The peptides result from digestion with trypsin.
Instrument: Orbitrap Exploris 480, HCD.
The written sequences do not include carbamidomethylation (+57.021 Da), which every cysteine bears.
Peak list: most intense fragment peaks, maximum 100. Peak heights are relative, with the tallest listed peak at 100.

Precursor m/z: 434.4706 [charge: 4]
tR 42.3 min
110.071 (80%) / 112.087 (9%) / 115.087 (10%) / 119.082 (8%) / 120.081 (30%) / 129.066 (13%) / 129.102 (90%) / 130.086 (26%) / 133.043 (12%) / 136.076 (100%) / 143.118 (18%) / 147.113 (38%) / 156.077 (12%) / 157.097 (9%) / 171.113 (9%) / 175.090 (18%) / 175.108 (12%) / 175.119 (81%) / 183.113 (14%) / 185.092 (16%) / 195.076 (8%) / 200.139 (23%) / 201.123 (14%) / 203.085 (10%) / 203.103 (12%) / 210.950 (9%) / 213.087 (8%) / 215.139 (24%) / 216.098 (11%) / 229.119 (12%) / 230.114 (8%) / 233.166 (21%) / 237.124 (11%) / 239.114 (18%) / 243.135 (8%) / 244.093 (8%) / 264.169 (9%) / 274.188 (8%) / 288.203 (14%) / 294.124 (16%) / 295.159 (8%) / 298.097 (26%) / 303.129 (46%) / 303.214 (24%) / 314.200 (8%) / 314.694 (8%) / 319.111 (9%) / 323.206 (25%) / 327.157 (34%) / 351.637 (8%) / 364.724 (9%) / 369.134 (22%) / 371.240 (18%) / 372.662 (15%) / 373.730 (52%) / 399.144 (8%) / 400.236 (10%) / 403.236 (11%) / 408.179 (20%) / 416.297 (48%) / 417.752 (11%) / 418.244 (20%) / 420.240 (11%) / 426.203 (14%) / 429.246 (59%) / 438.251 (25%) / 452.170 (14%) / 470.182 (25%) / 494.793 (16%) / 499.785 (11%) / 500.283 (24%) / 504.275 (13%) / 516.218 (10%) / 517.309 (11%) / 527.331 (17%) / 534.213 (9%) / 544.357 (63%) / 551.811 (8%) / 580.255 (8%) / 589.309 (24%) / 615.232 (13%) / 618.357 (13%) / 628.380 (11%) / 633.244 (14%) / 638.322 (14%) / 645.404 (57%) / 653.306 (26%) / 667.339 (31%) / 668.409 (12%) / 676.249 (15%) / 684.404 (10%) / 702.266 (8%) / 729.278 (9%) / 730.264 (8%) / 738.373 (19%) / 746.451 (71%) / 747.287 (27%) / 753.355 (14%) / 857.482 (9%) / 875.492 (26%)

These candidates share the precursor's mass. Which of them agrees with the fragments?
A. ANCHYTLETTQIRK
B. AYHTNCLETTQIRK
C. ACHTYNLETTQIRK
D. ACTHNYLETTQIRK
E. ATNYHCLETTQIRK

Answer: C

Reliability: 0.99
Fragment ions: y1 (147.113), y2 (303.214), y3 (416.297), y4 (544.357), y5 (645.404), y5++ (323.206), y6 (746.451), y6++ (373.730), y7 (875.492), y7++ (438.251), y8++ (494.793), y9++ (551.811), b3 (369.134), b4 (470.182), b5 (633.244), b6 (747.287), y1-H2O (129.102), y1-NH3 (130.086), y3-NH3++ (200.139), y4-NH3 (527.331), y4-NH3++ (264.169), y5-NH3 (628.380), y5-H2O++ (314.200), y5-NH3++ (314.694), y6-H2O++ (364.724), y7-H2O (857.482), y7-H2O++ (429.246), b4-H2O (452.170), b5-H2O (615.232), b6-H2O (729.278), b6-NH3 (730.264), internal TT-CO (175.108), internal TT-H2O (185.092), internal TT (203.103), internal LE-CO (215.139), internal TQ (230.114), internal HT (239.114), internal LE (243.135), internal CH (298.097), internal CHT (399.144), internal HTYN (516.218), H immonium (110.071), R-NH3 immonium (112.087), C(cam) immonium (133.043), Y immonium (136.076)